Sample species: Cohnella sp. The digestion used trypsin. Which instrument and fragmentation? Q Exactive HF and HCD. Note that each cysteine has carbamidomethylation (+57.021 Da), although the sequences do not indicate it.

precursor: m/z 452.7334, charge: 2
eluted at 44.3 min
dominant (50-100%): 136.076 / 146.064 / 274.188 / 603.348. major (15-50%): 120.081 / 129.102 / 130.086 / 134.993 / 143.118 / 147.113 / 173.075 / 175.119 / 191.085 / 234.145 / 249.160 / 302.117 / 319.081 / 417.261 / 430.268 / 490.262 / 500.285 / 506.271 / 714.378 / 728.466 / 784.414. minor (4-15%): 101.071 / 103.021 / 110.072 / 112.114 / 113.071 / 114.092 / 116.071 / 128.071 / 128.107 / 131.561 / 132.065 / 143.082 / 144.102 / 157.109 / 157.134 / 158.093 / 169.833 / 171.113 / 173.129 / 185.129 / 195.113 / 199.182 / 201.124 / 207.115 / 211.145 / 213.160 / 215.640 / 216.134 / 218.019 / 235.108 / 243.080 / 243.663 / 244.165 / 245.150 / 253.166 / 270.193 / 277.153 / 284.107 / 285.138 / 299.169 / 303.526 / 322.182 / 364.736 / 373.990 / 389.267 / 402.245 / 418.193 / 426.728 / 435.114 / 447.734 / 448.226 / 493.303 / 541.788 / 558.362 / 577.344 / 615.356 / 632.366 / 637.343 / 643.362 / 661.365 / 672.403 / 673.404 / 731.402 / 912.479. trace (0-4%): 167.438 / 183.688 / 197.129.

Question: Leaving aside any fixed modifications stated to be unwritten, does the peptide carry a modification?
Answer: Affirmative: acetylation on the N-terminus.

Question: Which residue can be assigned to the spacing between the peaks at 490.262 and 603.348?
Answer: A residue mass of 113.084, that of leucine or isoleucine (L/I), matches the observed gap of 113.086.

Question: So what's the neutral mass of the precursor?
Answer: Using (m/z − 1.00728) × 2, the mass is 903.452 Da.

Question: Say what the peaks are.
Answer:
175.12  y1
274.19  y2
490.26  y4
603.35  y5
731.40  y6
302.12  b2
157.11  y1-H2O
158.09  y1-NH3
714.38  y6-NH3
284.11  b2-H2O
146.06  a1
101.07  imm. Q

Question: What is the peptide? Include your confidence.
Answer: (+42.01)-MQITDVR
ID confidence: 98%

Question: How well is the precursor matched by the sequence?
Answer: The m/z should be 452.7315 in theory, so the error is +4.2 ppm.

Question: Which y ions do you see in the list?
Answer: y1, y2, y4, y5 and y6.